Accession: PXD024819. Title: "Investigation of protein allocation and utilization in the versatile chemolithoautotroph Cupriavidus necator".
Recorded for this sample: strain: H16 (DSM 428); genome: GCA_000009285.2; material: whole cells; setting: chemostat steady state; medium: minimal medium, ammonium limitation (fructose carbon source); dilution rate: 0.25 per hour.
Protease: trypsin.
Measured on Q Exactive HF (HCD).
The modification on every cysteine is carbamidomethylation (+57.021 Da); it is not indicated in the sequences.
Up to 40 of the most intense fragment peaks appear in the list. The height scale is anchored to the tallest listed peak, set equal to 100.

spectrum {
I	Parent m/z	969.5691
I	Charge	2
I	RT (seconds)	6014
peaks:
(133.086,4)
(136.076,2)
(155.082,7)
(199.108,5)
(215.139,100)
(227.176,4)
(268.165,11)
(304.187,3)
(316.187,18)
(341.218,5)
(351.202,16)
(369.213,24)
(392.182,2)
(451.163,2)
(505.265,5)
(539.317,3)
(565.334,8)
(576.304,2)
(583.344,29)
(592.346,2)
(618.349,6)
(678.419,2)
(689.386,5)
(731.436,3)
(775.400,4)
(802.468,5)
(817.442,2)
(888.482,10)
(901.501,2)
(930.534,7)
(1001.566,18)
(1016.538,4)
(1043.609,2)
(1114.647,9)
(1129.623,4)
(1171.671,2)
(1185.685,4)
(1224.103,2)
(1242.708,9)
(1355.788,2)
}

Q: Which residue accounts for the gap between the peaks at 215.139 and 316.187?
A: Gap 101.048: threonine (T), residue mass 101.048.

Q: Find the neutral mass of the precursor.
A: Multiplying (m/z − 1.00728) by 2 gives a neutral mass of 1937.124 Da.

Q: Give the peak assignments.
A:
136.076	Y immonium
155.082	internal PG
199.108	internal TP
215.139	y2
227.176	b2
268.165	internal GLP
316.187	y3
369.213	internal PGLT
392.182	internal LDY
505.265	internal LLDY
565.334	y6-H2O
583.344	y6
618.349	b5
678.419	y7-H2O
731.436	b6
802.468	b7
930.534	b8
1001.566	b9
1114.647	b10
1185.685	b11
1242.708	b12
1355.788	b13

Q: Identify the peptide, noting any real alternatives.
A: LLLDYLAQAIAGLPGLTPV (prob. 99%)

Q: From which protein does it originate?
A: LysR family transcriptional regulator (H16_B2512, Q0JY80), residues 283 to 301.

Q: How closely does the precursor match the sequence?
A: The mass error is -0.1 ppm, as the calculated m/z is 969.5692.